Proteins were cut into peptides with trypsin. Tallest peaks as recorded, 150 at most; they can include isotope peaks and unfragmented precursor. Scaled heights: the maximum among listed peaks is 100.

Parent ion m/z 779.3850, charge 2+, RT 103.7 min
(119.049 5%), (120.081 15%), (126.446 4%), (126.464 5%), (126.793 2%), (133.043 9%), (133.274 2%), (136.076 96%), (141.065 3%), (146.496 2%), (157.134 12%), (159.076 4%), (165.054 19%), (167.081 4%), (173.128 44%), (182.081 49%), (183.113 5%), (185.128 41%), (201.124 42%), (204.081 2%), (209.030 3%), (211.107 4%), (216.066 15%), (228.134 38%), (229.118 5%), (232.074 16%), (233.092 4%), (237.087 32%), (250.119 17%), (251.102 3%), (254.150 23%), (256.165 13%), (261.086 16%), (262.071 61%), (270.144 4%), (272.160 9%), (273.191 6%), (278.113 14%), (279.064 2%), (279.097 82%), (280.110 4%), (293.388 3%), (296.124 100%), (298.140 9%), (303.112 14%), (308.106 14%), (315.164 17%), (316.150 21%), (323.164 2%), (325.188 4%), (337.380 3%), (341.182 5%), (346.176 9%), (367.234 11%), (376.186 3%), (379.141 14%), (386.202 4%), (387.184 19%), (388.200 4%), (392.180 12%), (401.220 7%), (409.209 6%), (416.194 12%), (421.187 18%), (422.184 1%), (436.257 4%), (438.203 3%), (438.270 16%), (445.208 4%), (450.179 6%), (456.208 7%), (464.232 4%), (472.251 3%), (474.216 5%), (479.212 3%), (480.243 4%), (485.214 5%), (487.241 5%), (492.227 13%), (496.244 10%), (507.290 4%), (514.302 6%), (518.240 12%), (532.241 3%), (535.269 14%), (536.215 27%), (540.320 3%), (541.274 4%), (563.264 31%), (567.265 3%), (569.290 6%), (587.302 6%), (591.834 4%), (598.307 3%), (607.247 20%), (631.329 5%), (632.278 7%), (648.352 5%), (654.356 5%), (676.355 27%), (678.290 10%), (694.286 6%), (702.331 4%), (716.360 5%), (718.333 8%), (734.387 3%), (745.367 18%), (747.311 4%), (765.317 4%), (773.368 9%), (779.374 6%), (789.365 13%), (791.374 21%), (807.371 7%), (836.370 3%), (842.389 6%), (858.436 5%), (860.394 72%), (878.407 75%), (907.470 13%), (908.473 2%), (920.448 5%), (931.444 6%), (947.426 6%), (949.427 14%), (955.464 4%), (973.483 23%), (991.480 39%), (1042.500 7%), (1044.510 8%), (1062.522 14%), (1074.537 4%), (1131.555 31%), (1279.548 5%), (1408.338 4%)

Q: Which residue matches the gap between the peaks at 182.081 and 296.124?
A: Observed 114.043, residue mass 114.043, matched to asparagine (N).

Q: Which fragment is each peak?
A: 182.081 y1; 296.124 y2; 409.209 y3; 496.244 y4; 185.128 b2; 256.165 b3; 416.194 b4; 563.264 b5; 676.355 b6; 791.374 b7; 878.407 b8; 991.480 b9; 1062.522 b10; 278.113 y2-H2O; 279.097 y2-NH3; 392.180 y3-NH3; 479.212 y4-NH3; 773.368 b7-H2O; 860.394 b8-H2O; 973.483 b9-H2O; 1044.510 b10-H2O; 1131.555 b11-H2O; 157.134 a2; 388.200 a4; 535.269 a5; 648.352 a6; 141.065 int AS-H2O; 159.076 int AS; 173.128 int SL-CO; 183.113 int SL-H2O; 201.124 int SL; 204.081 int AC[Carbamidomethyl]-CO; 228.134 int LN; 229.118 int LD; 232.074 int AC[Carbamidomethyl]; 254.150 int SLA-H2O; 272.160 int SLA; 280.110 int C[Carbamidomethyl]F-CO; 298.140 int LDS-H2O; 303.112 int AAC[Carbamidomethyl]; 308.106 int C[Carbamidomethyl]F; 315.164 int SLN; 316.150 int LDS; 376.186 int FLD; 379.141 int AC[Carbamidomethyl]F; 386.202 int ASLN; 387.184 int DSLA; 421.187 int C[Carbamidomethyl]FL; 450.179 int AAC[Carbamidomethyl]F; 492.227 int AC[Carbamidomethyl]FL; 536.215 int C[Carbamidomethyl]FLD; 120.081 Imm-F; 133.043 Imm-C(cam); 136.076 Imm-Y

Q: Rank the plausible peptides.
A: LAAC[Carbamidomethyl]FLDSLASLNY
Probability correct: 99%

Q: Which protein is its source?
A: Alpha-1,4 glucan phosphorylase (SMACR_09126, A0A8S8ZGG3), residues 192 to 205.

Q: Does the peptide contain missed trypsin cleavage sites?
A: None were missed.